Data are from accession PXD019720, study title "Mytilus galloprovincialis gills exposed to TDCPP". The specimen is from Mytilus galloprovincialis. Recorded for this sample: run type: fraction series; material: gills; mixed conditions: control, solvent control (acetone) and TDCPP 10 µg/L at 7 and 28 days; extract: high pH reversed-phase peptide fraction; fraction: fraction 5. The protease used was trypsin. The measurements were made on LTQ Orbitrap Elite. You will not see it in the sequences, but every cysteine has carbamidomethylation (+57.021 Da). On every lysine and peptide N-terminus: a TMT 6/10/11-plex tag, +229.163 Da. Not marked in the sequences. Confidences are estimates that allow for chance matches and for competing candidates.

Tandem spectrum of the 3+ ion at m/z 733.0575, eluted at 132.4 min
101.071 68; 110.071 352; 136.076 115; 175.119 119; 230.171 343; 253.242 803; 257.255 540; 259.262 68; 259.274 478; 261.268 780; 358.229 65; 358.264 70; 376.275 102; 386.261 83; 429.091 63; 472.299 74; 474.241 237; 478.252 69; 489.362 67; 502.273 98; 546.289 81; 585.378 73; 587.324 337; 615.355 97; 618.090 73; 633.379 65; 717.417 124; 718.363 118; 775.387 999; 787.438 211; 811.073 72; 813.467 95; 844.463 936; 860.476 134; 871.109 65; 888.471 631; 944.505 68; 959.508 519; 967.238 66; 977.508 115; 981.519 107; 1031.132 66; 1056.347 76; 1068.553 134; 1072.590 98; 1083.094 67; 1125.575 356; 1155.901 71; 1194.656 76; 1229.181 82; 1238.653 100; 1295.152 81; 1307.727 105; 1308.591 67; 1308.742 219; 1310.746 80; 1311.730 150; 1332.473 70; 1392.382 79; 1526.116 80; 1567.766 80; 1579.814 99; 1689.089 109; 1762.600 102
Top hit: EDLMGLAIGSHGATIQQAR
Certainty: 0.99
PTMs: only the fixed ones
Chemical formula: C90[13C]4H158N27[15N]O30S
Calculated mass: 2196.1524 Da
Precursor mass error: -0.8 ppm
Share of listed intensity explained: 50%
From protein: Fragile X mental retardation protein (MGAL_10B073588, A0A8B6G7G7)
Protein's organism: Mytilus galloprovincialis
Precursor neutral mass: 2196.151 Da
Ions assigned:
101.071 68 "imm. Q"; 110.071 352 "imm. H"; 136.076 115 "unknown"; 175.119 119 "y1"; 230.171 343 "whole tag"; 253.242 803 "unknown"; 257.255 540 "unknown"; 259.262 68 "unknown"; 259.274 478 "unknown"; 261.268 780 "unknown"; 358.229 65 "unknown"; 358.264 70 "unknown"; 376.275 102 "unknown"; 386.261 83 "unknown"; 429.091 63 "unknown"; 472.299 74 "unknown"; 474.241 237 "b2"; 478.252 69 "unknown"; 489.362 67 "unknown"; 502.273 98 "y4"; 546.289 81 "unknown"; 585.378 73 "unknown"; 587.324 337 "b3"; 615.355 97 "y5"; 618.090 73 "unknown"; 633.379 65 "unknown"; 717.417 124 "unknown"; 718.363 118 "b4"; 775.387 999 "b5"; 787.438 211 "y7"; 811.073 72 "unknown"; 813.467 95 "unknown"; 844.463 936 "y8"; 860.476 134 "a6"; 871.109 65 "unknown"; 888.471 631 "b6"; 944.505 68 "unknown"; 959.508 519 "b7"; 967.238 66 "unknown"; 977.508 115 "unknown"; 981.519 107 "y9"; 1031.132 66 "unknown"; 1056.347 76 "unknown"; 1068.553 134 "y10"; 1072.590 98 "b8"; 1083.094 67 "unknown"; 1125.575 356 "y11"; 1155.901 71 "unknown"; 1194.656 76 "unknown"; 1229.181 82 "unknown"; 1238.653 100 "y12"; 1295.152 81 "unknown"; 1307.727 105 "unknown"; 1308.591 67 "unknown"; 1308.742 219 "unknown"; 1310.746 80 "unknown"; 1311.730 150 "unknown"; 1332.473 70 "unknown"; 1392.382 79 "unknown"; 1526.116 80 "unknown"; 1567.766 80 "unknown"; 1579.814 99 "unknown"; 1689.089 109 "unknown"; 1762.600 102 "unknown"